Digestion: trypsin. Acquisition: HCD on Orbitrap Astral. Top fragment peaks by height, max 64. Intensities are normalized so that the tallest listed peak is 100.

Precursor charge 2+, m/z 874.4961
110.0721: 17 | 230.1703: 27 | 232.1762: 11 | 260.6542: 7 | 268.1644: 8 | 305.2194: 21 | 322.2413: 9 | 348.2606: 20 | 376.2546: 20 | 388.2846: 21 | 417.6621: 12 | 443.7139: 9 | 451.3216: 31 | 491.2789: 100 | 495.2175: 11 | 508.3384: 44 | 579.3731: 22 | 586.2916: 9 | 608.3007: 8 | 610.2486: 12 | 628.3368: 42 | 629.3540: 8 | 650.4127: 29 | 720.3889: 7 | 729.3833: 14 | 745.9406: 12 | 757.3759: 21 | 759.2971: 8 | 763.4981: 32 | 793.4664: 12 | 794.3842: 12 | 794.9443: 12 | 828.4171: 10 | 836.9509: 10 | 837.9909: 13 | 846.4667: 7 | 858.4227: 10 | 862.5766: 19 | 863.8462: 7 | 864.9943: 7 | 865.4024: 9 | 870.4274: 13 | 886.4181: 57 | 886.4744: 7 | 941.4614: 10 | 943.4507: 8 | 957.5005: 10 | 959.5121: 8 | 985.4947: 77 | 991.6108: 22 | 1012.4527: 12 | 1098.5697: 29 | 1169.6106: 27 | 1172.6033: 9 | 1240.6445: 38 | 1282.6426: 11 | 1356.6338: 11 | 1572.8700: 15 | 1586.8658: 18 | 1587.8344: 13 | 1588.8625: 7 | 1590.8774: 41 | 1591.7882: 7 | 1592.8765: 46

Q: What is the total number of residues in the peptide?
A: It has 11 residues.

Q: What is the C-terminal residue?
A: Lysine [K].

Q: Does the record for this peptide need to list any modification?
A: Yes, namely a TMTpro tag on the N-terminus, deamidation on N2 and a TMTpro tag on K11.

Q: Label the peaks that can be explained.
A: 110.0721 imm(H) | 348.2606 a1 | 376.2546 b1 | 443.7139 b5(2+) | 451.3216 y1 | 491.2789 b2 | 495.2175 int. HEEV | 508.3384 y2 | 579.3731 y3 | 628.3368 b3 | 629.3540 y9(2+) | 650.4127 y4 | 729.3833 a4 | 757.3759 b4 | 763.4981 y5 | 858.4227 a5 | 862.5766 y6 | 886.4181 b5 | 957.5005 a6 | 985.4947 b6 | 991.6108 y7 | 1098.5697 b7 | 1169.6106 b8 | 1240.6445 b9

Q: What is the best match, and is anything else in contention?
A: [TMTpro]-AN[Deamidated]HEEVLAAGK[TMTpro] (very strong, 99%)

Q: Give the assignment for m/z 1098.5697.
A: The ion at m/z 1098.5697 is b7, corresponding to the first 7 residues (ANHEEVL), charge 1+.